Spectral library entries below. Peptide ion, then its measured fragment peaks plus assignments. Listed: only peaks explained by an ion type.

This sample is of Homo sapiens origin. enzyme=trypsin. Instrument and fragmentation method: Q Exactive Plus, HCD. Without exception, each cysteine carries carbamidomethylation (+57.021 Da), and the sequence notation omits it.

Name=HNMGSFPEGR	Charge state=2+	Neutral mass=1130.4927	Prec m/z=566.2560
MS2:
102.055(8) (immonium E)
110.071(100) (immonium H)
120.081(13) (immonium F)
175.119(23) (y1)
232.140(9) (y2)
235.084(9) (b2-NH3)
252.109(19) (b2)
365.141(7) (b3-H2O)
458.231(6) (y4)
749.355(17) (y7)
880.400(23) (y8)
994.440(25) (y9)
Certainty: 0.99

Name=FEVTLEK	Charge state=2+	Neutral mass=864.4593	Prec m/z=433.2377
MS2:
102.055(6) (immonium E)
120.081(100) (immonium F)
129.102(9) (y1-H2O)
130.086(6) (y1-NH3)
147.113(12) (y1)
173.128(2) (int(VT-CO))
183.113(2) (int(VT-H2O))
187.144(4) (int(TL-CO))
197.128(2) (int(TL-H2O))
201.123(6) (int(VT))
215.139(7) (int(TL))
229.118(2) (int(EV))
243.134(4) (int(LE))
249.123(33) (a2)
258.145(12) (y2-H2O)
276.155(12) (y2)
277.118(15) (b2)
312.155(4) (int(EVT-H2O))
330.166(3) (int(EVT))
344.180(3) (int(TLE))
389.239(11) (y3)
443.251(3) (int(EVTL))
490.287(15) (y4)
571.346(2) (y5-H2O)
589.355(24) (y5)
700.388(5) (y6-H2O)
718.398(12) (y6)
Certainty: 0.99

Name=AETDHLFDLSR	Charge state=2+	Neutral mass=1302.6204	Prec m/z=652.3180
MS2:
102.055(30) (immonium E)
110.071(100) (immonium H)
120.081(71) (immonium F)
173.092(27) (a2)
175.119(72) (y1)
201.087(30) (b2)
375.236(42) (y3)
444.240(29) (y7++)
552.276(25) (y9++)
637.328(61) (y5)
750.414(64) (y6)
887.479(29) (y7)
Certainty: 0.99

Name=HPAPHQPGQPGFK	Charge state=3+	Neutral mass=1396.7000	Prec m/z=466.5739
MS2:
101.071(23) (immonium Q)
110.071(100) (immonium H)
120.081(10) (immonium F)
129.102(12) (y1-H2O)
130.086(6) (y1-NH3)
147.112(10) (y1)
155.081(6) (int(PG))
207.124(6) (a2)
235.118(28) (b2)
266.122(4) (int(HQ))
270.636(8) (b5++)
283.140(10) (int(QPG))
288.145(16) (b3-H2O)
294.180(6) (y2)
302.152(4) (int(PGF))
306.156(9) (b3)
334.666(7) (b6++)
363.176(10) (int(PHQ))
365.697(6) (y7++)
403.208(13) (b4)
448.255(47) (y4)
475.731(4) (b9++)
522.256(11) (b5-H2O)
531.266(5) (int(PAPHQ))
540.266(15) (b5)
546.781(5) (y10++)
633.334(6) (y6)
730.386(37) (y7)
841.423(6) (y8-NH3)
Certainty: 0.99